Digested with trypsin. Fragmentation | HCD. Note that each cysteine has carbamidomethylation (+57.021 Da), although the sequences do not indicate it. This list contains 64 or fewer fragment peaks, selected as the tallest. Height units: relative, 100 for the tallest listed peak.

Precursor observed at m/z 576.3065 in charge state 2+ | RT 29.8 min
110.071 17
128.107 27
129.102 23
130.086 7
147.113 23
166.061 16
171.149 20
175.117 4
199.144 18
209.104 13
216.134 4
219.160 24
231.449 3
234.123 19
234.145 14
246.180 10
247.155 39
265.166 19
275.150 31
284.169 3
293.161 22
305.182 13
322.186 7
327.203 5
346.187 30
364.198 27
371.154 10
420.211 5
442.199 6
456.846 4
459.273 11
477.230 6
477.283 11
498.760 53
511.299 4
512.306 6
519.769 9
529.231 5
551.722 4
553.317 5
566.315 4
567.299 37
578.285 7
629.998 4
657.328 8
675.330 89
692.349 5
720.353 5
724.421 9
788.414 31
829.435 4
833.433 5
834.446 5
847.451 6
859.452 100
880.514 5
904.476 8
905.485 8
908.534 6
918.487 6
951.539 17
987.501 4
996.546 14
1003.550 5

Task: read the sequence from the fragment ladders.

The uncharged mass of the precursor at m/z 576.3065 (2+) is 1150.598 Da.

y series, read from the C-terminus, beginning at water plus a proton (19.018):
y1 147.113: +128.095 = K
y2 234.145: +87.032 = S
y3 305.182: +71.037 = A
y4 420.211: +115.029 = D
y5 477.230: +57.019 = G
y7 675.330: +198.100 = possibly P + T (order not shown)
y8 788.414: +113.084 = L/I
y9 859.452: +71.038 = A
From the final y ion to the full peptide (MH+): 292.15 = a gap (residues unknown)

Beginning at a proton (1.007), read the b ions from the N-terminus:
b 293.161: +292.154 = a gap (residues unknown)
b 364.198: +71.037 = A
b 477.283: +113.085 = L/I

Reading, N- to C-terminus: <292.154>AL<198.100>GDASK (unresolved stretches are given as masses). Each L may be isoleucine.

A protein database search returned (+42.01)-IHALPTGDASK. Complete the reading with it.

292.154: (+42.01)-IH, 292.154 by calculation
198.100: PT, 198.100 by calculation
Peptide mass: 1150.598 Da (calculated).

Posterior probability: 0.99
Ion assignments:
y1: 147.113
y2: 234.145
y3: 305.182
y4: 420.211
y5: 477.230
y7: 675.330
y8: 788.414
y9: 859.452
y10²⁺: 498.760
b2: 293.161
b3: 364.198
b4: 477.283
y1-H2O: 129.102
y1-NH3: 130.086
y2-H2O: 216.134
b2-H2O: 275.150
b3-H2O: 346.187
b4-H2O: 459.273
a1: 128.107
a2: 265.166
precursor-H2O²⁺: 567.299
HA internal: 209.104
HAL internal: 322.186
PTGD internal: 371.154
imm. H: 110.071